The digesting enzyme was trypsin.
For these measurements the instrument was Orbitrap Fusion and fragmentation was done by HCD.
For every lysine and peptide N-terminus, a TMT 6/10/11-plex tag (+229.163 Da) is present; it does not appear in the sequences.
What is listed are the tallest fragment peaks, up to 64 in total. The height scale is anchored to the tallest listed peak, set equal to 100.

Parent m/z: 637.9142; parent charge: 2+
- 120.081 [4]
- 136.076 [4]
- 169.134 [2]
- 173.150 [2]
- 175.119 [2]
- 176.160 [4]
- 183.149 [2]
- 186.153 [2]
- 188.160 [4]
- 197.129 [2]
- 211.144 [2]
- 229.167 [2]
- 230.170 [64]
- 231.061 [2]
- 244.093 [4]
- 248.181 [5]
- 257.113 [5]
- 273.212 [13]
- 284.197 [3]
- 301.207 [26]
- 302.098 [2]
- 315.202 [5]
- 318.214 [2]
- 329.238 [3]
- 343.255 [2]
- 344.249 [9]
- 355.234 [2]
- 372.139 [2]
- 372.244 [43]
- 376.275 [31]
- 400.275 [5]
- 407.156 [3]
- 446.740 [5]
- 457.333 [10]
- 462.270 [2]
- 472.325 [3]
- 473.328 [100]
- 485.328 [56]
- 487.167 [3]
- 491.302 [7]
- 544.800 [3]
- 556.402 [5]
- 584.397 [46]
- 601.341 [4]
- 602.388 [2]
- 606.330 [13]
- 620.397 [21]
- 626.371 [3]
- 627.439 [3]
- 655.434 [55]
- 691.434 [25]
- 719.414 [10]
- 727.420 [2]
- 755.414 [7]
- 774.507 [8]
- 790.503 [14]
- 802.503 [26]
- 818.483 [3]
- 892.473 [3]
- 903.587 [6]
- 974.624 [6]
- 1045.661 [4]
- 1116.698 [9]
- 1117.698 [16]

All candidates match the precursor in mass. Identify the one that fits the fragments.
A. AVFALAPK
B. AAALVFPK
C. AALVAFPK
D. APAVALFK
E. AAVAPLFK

Answer: C
Matching the b and y ions to the spectrum gives 6 for A, 9 for B, 13 for C, 3 for D and 5 for E.

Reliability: confident
Ion assignments:
mz,ion
376.275,y1 +K
473.328,y2 +P
620.397,y3 +F
691.434,y4 +A
790.503,y5 +V
903.587,y6 +L
974.624,y7 +A
301.207,b1 +A
372.244,b2 +A
485.328,b3 +L
584.397,b4 +V
655.434,b5 +A
802.503,b6 +F
602.388,y3-H2O
273.212,a1
344.249,a2
457.333,a3
556.402,a4
627.439,a5
774.507,a6
284.197,internal-ALV
355.234,internal-ALVA
120.081,imm. F
230.170,cleaved tag